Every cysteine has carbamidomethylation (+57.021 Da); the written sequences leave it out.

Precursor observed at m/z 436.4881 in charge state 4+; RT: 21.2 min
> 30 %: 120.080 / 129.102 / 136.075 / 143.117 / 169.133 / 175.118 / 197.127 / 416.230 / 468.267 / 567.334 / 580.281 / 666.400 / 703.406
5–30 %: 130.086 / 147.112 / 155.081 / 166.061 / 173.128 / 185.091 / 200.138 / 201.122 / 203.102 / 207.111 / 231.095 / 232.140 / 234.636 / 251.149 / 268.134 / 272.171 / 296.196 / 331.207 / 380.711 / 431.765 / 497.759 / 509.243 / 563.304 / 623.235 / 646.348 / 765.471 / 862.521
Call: IHSGNAATEPVVVHVGR
How sure: 99%
Chemical formula: C75H123N25O23 | Calculated monoisotopic mass: 1741.9224 Da | Precursor mass error: +0.5 ppm | Bond coverage: 11 of 16 | From protein: Phosphoacetylglucosamine mutase (PTTT1_LOCUS31593, A0A8J9SCC2) | Residues whose order the peaks leave open: I1-H2, S3-N5, A7-E9
Marked peaks: 175.118 (y1), 666.400 (y6), 580.281 (b6), 567.334 (y5), 468.267 (y4), 431.765 (y8(2+)), 251.149 (b2), 862.521 (y8), 331.207 (y3), 296.196 (int. PVV), 509.243 (b5), 232.140 (y2), 765.471 (y7), 234.636 (y4(2+))

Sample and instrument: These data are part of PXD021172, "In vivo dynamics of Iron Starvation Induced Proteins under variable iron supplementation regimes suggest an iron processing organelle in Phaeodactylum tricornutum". Taxonomy: Phaeodactylum tricornutum. Experimental condition: material: cells. Enzyme used for proteolysis: trypsin. The experiment used Q Exactive Plus as its mass spectrometer.